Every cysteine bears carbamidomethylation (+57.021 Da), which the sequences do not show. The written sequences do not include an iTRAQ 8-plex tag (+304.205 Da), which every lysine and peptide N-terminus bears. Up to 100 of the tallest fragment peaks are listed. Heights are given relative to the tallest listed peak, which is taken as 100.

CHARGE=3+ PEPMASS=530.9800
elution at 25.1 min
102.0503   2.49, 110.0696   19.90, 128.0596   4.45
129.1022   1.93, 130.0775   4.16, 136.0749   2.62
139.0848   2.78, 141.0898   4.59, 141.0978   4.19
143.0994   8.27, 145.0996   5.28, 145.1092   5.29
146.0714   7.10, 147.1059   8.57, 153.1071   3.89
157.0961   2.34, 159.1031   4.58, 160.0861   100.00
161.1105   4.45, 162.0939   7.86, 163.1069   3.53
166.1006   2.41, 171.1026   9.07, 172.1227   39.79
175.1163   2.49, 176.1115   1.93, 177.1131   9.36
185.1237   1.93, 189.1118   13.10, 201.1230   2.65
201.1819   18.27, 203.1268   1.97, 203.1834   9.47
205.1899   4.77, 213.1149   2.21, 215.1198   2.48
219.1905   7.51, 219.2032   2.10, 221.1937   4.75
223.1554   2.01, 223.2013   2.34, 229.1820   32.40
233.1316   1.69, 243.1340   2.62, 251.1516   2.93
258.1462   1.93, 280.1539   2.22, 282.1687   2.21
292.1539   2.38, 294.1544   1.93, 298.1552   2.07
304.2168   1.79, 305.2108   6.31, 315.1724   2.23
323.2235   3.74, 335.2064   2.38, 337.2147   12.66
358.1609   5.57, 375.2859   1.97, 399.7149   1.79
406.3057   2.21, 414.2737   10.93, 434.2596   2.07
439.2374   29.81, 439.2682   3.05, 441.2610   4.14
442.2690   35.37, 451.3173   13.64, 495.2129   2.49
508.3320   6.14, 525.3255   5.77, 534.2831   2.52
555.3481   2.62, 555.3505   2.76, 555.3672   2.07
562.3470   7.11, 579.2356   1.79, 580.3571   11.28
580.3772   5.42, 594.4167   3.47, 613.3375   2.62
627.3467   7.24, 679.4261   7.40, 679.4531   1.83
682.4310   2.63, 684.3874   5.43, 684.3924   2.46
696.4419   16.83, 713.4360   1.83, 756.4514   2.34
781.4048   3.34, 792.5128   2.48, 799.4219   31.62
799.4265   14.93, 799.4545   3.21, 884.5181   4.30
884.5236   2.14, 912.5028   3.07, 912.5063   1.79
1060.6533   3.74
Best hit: HLEDIVEK
Probability correct: 99%
Other possibilities: none close
PTMs: only the fixed ones; Theoretical neutral mass: 1589.9238 Da; Mass error: -3.6 ppm; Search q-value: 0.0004; Protein match: Ribosome-binding protein 1 (Rrbp1, Q99PL5); Residues: 1375-1382; Organism: Mus musculus; Neutral mass: 1589.918 Da; Residues the ladder does not order: none
Peak annotations: 110.07 imm H, 282.17 y2-NH3^2+, 305.21 whole tag, 414.27 a1, 442.27 b1, 451.32 y1, 555.35 b2, 562.35 y2-H2O, 580.36 y2, 679.43 y3, 684.39 b3, 781.40 b4-H2O, 792.51 y4, 799.43 b4, 912.51 b5

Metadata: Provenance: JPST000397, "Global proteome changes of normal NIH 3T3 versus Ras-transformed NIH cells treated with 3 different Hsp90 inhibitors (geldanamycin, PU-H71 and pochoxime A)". The sample originates from Mus musculus. Recorded for this sample: material: cultured fibroblast cells; time: 24 h treatment; medium: DMEM with 10% fetal bovine serum; mixed in run: normal NIH-3T3 and Ras-transformed NIH-3T3 cells treated with vehicle (DMSO), geldanamycin, PU-H71 or pochoxime A. Proteolytic enzyme: trypsin. Acquisition was done on TripleTOF 5600.